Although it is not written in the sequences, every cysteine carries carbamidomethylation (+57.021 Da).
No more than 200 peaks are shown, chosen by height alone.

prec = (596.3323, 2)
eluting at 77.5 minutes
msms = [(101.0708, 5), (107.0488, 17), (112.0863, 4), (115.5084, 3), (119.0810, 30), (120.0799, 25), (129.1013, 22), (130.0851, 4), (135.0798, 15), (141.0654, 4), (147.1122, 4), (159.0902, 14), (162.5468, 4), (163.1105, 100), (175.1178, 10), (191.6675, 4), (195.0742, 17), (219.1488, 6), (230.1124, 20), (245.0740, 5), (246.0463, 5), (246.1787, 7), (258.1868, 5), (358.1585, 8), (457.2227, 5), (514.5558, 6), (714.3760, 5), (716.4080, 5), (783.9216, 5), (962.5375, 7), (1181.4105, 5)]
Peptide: TQFVLDELVK (confidence 0.90)
Formula: C55H90N12O17; Theoretical neutral mass: 1190.6547 Da; Matched intensity: 27%; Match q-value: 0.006; Protein match: Trigger factor (tig, Q9F314); Protein's organism: Streptomyces coelicolor; Stretches of unproven order: T1-Q2, F3-V4, L5-L8
Marked peaks:
120.0799  imm. F
129.1013  y1-H2O
230.1124  b2
962.5375  y8
246.1787  y2
101.0708  imm. Q
716.4080  y6
147.1122  y1
130.0851  y1-NH3

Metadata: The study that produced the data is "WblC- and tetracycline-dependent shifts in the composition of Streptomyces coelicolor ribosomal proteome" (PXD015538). Organism of origin: Streptomyces coelicolor A3(2). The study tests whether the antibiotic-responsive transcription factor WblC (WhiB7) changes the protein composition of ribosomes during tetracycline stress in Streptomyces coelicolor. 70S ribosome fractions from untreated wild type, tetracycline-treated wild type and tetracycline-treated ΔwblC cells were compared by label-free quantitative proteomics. Conditions of this sample: strain: A3(2); material: 70S ribosome fraction; genotype: wblC deletion mutant; treatment: tetracycline; dose: 0.25 µg/ml; time: 2 h. Digestion enzyme: trypsin. These are HCD spectra acquired on Q Exactive.